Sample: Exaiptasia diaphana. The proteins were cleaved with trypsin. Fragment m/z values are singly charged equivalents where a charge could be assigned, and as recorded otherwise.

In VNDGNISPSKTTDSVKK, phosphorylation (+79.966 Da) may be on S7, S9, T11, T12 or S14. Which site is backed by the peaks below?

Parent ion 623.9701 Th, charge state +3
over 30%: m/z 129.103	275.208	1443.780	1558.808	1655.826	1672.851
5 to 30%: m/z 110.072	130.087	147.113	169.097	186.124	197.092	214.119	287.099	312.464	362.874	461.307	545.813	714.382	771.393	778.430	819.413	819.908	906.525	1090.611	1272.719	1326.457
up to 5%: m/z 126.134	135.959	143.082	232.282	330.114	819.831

The residue carrying it is S7: VNDGNIS(ph)PSKTTDSVKK. It is S7, and not S9, that fits y10++ at 545.813 and y10 at 1090.611. The observation of y10++ at 545.813, y7 at 778.430 and y10 at 1090.611 is consistent with S7 and inconsistent with T11. S7 accounts for y10++ at 545.813, y7 at 778.430 and y10 at 1090.611, which T12 cannot do.

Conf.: near certain
Fragment ions: 147.113 y1, 275.208 y2, 461.307 y4, 778.430 y7, 906.525 y8, 1090.611 y10, 545.813 y10++, 214.119 b2, 129.103 y1-H2O, 130.087 y1-NH3, 1272.719 y12-H3PO4, 1443.780 y14-H3PO4, 1558.808 y15-H3PO4, 1672.851 y16-H3PO4, 197.092 b2-NH3, 186.124 a2, 287.099 int. NDG